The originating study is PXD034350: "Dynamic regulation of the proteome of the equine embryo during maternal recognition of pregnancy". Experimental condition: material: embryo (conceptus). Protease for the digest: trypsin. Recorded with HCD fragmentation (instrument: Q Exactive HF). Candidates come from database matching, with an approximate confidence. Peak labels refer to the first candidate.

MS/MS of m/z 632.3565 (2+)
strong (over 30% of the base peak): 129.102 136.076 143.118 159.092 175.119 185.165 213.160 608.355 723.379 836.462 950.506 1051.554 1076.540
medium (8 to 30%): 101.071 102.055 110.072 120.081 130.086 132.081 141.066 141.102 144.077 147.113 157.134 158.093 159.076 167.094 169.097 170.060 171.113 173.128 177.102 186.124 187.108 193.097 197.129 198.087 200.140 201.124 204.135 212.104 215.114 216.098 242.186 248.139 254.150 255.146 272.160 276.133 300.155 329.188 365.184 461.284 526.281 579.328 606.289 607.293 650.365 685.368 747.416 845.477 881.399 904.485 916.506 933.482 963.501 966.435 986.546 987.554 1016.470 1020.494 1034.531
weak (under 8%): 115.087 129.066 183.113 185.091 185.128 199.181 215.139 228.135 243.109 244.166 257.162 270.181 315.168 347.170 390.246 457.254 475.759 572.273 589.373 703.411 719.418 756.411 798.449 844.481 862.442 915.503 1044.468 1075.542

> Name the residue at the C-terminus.
Arginine, i.e. R.

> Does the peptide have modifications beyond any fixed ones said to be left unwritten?
No, there is none to report.

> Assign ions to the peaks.
m/z 175.119: y1 +R
m/z 390.246: y3 +SK
m/z 461.284: y4 +A
m/z 608.355: y5 +F
m/z 723.379: y6 +D
m/z 836.462: y7 +L
m/z 950.506: y8 +N
m/z 475.759: y8 2+
m/z 1051.554: y9 +T
m/z 526.281: y9 2+
m/z 213.160: b2 +LV
m/z 158.093: y1-NH3
m/z 933.482: y8-NH3
m/z 1034.531: y9-NH3
m/z 185.165: a2
m/z 315.168: int. VTN
m/z 120.081: immonium F

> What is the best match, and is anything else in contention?
LVTNLDFASKR [99%]

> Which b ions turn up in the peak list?
b2.

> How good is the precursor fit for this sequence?
Since the calculated m/z is 632.3564, the error works out to +0.1 ppm.

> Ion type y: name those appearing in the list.
y1, y3, y4, y5, y6, y7, y8 and y9.

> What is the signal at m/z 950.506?
m/z 950.506 is assigned as y8, that is, the last 8 residues (NLDFASKR), charge 1+.